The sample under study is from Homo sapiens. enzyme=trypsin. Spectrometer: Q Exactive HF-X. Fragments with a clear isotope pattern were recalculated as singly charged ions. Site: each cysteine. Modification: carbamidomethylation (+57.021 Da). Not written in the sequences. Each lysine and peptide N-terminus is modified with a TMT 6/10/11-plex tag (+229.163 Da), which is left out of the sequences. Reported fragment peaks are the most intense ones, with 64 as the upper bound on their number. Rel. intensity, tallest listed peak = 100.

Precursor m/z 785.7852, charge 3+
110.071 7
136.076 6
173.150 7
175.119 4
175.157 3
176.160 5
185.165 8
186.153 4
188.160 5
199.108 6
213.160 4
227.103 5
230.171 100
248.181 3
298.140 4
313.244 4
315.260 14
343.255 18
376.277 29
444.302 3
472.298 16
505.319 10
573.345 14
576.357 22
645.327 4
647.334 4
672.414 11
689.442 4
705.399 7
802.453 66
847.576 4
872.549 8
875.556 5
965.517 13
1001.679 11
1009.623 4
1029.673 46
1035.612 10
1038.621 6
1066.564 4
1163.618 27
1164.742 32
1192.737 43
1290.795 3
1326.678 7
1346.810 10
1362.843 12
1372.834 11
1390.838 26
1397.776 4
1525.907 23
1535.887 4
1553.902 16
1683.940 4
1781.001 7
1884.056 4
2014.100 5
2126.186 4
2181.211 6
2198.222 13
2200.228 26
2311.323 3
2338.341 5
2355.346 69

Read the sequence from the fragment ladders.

The 3+ precursor at m/z 785.7852 corresponds to a neutral mass of 2354.334 Da.

y ladder from the C-terminus, baseline water + proton = 19.018:
y1 376.277: +357.259 = K(+229.16)
y2 505.319: +129.042 = E
y3 576.357: +71.038 = A
y4 705.399: +129.042 = E
y5 802.453: +97.054 = P
y6 965.517: +163.064 = Y
y7 1066.564: +101.047 = T
y8 1163.618: +97.054 = P
y9 1326.678: +163.060 = Y
y10 1683.940: +357.262 = K(+229.16)
y12 1884.056: +200.116 = a gap consistent with L/I + S, or T + V
Remainder from the last y ion to MH+: 471.29 = a gap consistent with E + L/I, after taking off the terminal +229.16

b ladder, read from the N-terminal end, beginning with a proton (1.007):
b1 343.255: +342.248 = L/I with the terminal +229.16
b2 472.298: +129.043 = E
b3 573.345: +101.047 = T
b4 672.414: +99.069 = V
b5 1029.673: +357.259 = K(+229.16)
b6 1192.737: +163.064 = Y
b8 1390.838: +198.101 = a gap consistent with P + T
b9 1553.902: +163.064 = Y

The sequence assigned to this spectrum is IETVKYPTYPEAEK, and its computed mass is 2354.334 Da. Caveat: nothing in these steps tells L from I.

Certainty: 99%
Peaks accounted for: imm Y 136.076 | int PT 199.108 | int PE 227.103 | whole tag 230.171 | int PEA 298.140 | a1 315.260 | b1 343.255 | y1 376.277 | a2 444.302 | b2 472.298 | y2 505.319 | b3 573.345 | y3 576.357 | b4 672.414 | y4 705.399 | y5 802.453 | y6 965.517 | a5 1001.679 | b5 1029.673 | y7 1066.564 | y8 1163.618 | a6 1164.742 | b6 1192.737 | y9 1326.678 | a8 1362.843 | b8-18 1372.834 | b8 1390.838 | a9 1525.907 | b9-18 1535.887 | b9 1553.902 | y10 1683.940 | y12 1884.056 | parent 2355.346